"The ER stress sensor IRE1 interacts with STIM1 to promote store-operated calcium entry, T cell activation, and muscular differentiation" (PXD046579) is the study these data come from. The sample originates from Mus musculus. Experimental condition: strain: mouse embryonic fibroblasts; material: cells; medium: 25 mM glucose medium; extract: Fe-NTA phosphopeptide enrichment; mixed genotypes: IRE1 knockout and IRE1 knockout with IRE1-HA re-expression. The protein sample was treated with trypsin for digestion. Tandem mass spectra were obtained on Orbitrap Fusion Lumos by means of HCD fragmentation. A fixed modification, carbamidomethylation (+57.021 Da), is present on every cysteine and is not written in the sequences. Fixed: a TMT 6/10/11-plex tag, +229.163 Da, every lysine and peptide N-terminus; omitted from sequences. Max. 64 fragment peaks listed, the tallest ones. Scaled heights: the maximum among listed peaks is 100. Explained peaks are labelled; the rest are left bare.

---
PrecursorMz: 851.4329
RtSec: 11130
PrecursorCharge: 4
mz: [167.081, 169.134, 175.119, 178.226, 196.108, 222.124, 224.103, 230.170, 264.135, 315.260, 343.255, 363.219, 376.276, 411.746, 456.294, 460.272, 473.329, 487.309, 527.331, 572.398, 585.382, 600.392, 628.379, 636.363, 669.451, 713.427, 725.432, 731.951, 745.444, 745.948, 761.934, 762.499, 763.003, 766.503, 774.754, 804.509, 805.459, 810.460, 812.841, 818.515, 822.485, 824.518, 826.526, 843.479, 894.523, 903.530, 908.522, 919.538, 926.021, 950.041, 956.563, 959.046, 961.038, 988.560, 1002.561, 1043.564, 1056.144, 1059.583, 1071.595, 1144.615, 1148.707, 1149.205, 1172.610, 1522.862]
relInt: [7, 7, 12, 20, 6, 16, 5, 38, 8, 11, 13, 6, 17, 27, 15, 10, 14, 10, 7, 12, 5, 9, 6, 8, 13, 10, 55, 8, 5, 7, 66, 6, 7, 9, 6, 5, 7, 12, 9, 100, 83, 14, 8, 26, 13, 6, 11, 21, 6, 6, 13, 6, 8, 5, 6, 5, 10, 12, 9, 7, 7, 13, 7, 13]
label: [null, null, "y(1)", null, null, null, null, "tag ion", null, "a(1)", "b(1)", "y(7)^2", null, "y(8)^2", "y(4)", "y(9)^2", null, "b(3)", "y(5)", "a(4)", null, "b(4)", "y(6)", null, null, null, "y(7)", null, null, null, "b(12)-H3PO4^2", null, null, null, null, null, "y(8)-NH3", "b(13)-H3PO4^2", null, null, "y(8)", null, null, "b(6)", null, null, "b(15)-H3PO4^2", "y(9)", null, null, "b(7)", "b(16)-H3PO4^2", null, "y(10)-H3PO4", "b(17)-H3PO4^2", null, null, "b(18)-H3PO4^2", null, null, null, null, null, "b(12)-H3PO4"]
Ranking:
1) LSGINEIPRPFS(ph)PPVTSNTS(ph)PPPTAPLAR	0.98
Modifications: phosphorylation on S12 and phosphorylation on S20
Chemical formula: C143[13C]4H239N38[15N]O49P2
Precursor error: +1.1 ppm
Backbone bonds with an ion: 12 of 28
Precursor neutral mass: 3401.702 Da
Order taken from the database: S2-G3, N5-E6, P8-S20, P26-A28